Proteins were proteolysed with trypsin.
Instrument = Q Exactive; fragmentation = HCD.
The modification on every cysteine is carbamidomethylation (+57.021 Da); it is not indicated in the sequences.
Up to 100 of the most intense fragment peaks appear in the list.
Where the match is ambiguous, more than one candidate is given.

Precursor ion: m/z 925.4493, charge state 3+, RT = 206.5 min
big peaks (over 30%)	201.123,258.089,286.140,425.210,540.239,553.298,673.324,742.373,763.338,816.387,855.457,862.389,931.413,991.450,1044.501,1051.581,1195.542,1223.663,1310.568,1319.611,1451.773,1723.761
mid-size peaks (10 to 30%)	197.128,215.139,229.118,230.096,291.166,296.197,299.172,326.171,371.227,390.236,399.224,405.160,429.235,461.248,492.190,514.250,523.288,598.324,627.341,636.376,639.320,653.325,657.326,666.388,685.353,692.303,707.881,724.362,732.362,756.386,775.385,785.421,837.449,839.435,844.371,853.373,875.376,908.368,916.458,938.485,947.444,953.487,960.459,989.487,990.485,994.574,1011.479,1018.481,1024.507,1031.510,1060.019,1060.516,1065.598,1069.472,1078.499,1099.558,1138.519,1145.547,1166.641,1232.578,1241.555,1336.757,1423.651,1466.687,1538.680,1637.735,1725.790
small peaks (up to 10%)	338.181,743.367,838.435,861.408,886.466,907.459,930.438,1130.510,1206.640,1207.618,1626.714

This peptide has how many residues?
Residue count: 26.

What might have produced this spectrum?
VVAGAAESGIPVPCFSSTLDYIN[Deamidated]SYR [confident, 99%]

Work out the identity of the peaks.
338.181	y2
425.210	y3
540.239	y4
653.325	y5
816.387	y6
931.413	y7
1044.501	y8
1145.547	y9
1232.578	y10
1319.611	y11
1466.687	y12
1626.714	y13
1723.761	y14
862.389	y14^2
960.459	y16^2
598.324	b7
685.353	b8
742.373	b9
855.457	b10
1051.581	b12
853.373	y14-H2O^2
724.362	b9-H2O
837.449	b10-H2O
299.172	int(VAGA)
405.160	int(PCF)
492.190	int(PCFS)

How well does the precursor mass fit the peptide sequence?
Referenced to the computed m/z of 925.4496, the error is -0.3 ppm.

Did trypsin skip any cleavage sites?
No site was missed.

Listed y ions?
y2, y3, y4, y5, y6, y7, y8, y9, y10, y11, y12, y13, y14 and y16.

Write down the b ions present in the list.
b7, b8, b9, b10 and b12.